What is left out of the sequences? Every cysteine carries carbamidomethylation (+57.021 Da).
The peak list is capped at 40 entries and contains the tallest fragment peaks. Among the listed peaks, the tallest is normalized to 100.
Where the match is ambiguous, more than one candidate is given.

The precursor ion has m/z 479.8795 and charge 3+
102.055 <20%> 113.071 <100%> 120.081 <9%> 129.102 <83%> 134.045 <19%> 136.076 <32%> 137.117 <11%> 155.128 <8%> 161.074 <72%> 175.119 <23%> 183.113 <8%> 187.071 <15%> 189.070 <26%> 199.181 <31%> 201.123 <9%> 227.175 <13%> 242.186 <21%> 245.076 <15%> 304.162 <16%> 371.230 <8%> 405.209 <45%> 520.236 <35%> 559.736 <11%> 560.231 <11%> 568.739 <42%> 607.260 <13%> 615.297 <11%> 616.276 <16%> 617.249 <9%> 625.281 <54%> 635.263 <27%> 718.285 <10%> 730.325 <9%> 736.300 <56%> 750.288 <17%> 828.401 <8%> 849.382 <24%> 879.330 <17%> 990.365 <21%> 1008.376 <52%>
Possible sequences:
* GMLKEEDDDTER (prob. 99%)
Modified residues: none; Formula: C56H92N16O26S; Mass error: +5.4 ppm; Intensity explained: 54%; Cleavages seen: 10 of 11; Source protein: Protein canopy homolog 4 (CNPY4, Q8N129); Position in protein: 22-33; Taxon: Homo sapiens; Precursor neutral mass: 1436.617 Da; Residues the ladder does not order: G1-M2
Ions assigned: 102.055 [imm. E] | 161.074 [a2] | 175.119 [y1] | 189.070 [b2] | 242.186 [internal-LK] | 245.076 [internal-ED] | 304.162 [y2] | 371.230 [internal-LKE] | 405.209 [y3] | 520.236 [y4] | 559.736 [y9-H2O 2+] | 560.231 [y9-NH3 2+] | 568.739 [y9 2+] | 616.276 [y10-H2O 2+] | 617.249 [y5-H2O] | 625.281 [y10 2+] | 635.263 [y5] | 750.288 [y6] | 879.330 [y7] | 990.365 [y8-H2O] | 1008.376 [y8]

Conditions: This sample is of Homo sapiens origin. Experimental condition: material: prostate tissue, FFPE radical prostatectomy; extract: whole cell protein extract, FASP digest; method: super-SILAC spike-in, SAX fractionation, Q Exactive. Dissociation method: HCD.